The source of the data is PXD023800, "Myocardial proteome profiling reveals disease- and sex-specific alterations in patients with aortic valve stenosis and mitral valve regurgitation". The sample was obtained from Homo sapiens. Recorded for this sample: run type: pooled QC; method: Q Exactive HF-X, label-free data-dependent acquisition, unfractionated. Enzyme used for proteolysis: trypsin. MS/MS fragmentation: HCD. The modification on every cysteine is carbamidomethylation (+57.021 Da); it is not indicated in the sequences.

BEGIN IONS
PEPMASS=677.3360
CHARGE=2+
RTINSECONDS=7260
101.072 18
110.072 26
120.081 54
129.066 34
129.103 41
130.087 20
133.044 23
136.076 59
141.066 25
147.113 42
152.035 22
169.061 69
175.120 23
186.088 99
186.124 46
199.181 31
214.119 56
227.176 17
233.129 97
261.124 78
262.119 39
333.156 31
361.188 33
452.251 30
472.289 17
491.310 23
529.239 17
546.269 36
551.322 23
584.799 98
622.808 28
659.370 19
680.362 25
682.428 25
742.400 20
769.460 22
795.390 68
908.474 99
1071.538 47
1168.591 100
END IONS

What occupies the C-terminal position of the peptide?
Lysine (K)

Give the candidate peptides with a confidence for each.
GQPYIDEVGTFK (prob. 0.99)

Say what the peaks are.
{"147.11": "y1 +K", "452.25": "y4 +GTF", "551.32": "y5 +V", "680.36": "y6 +E", "795.39": "y7 +D", "908.47": "y8 +I", "1071.54": "y9 +Y", "1168.59": "y10 +P", "584.80": "y10²⁺", "186.09": "b2 +GQ", "129.10": "y1-H2O", "130.09": "y1-NH3", "169.06": "b2-NH3", "233.13": "int. PY-CO", "261.12": "int. PY", "101.07": "immonium Q", "120.08": "immonium F", "136.08": "immonium Y"}

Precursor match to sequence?
Referenced to the computed m/z of 677.3379, the error is -2.8 ppm.

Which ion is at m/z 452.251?
mz=452.251; ion=y4; description=the last 4 residues (GTFK), charge 1+

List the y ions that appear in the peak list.
y1, y4, y5, y6, y7, y8, y9 and y10.

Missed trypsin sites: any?
Missed sites: 0.